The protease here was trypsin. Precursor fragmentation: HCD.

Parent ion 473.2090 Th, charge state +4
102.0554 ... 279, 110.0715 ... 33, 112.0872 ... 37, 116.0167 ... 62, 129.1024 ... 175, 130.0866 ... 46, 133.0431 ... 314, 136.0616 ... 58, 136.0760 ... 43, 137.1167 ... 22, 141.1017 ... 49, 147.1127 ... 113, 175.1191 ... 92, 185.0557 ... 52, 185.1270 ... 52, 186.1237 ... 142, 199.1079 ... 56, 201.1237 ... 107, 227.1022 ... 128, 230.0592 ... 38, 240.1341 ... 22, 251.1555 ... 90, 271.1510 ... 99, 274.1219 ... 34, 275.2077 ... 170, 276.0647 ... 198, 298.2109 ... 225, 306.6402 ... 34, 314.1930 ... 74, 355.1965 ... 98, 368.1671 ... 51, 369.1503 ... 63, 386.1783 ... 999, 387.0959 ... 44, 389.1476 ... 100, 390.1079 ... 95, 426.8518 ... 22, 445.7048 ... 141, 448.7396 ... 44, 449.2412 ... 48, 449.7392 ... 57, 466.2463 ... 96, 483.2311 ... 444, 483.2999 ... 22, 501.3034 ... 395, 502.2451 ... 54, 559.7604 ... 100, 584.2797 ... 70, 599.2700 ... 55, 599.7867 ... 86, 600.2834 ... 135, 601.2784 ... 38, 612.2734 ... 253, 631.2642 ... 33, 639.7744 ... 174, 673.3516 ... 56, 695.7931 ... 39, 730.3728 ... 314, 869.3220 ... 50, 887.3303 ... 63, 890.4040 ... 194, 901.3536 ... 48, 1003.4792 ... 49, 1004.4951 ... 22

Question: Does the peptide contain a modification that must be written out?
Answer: Yes, it carries carbamidomethylation on C6 and carbamidomethylation on C9.

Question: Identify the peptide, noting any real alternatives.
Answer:
  RNDPEC[+57.0215]DLC[+57.0215]GGDPEKK: 0.99

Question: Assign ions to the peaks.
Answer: 102.0554 E immonium, 112.0872 R-NH3 immonium, 129.1024 y1-H2O, 130.0866 y1-NH3, 133.0431 C(cam) immonium, 147.1127 y1, 199.1079 int PE-CO, 227.1022 int PE, 251.1555 y4^2+, 271.1510 b2, 274.1219 int LC[+57.0215], 275.2077 y2, 276.0647 int C[+57.0215]D, 306.6402 b5^2+, 355.1965 int PEK, 368.1671 b3-H2O, 369.1503 b3-NH3, 386.1783 b3, 389.1476 int C[+57.0215]DL, 390.1079 int C[+57.0215]GGD, 426.8518 y11^3+, 445.7048 y8^2+, 483.2311 b4, 501.3034 y4, 502.2451 y9^2+, 559.7604 y10^2+, 584.2797 a5, 612.2734 b5, 631.2642 y11-NH3^2+, 639.7744 y11^2+, 673.3516 y6, 730.3728 y7, 869.3220 b7-H2O, 887.3303 b7, 890.4040 y8, 1003.4792 y9

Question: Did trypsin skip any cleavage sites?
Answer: 2 (after R1 and K15).

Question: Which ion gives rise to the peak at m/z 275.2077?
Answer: Peak m/z 275.2077 -> y2: the last 2 residues (KK), charge 1+.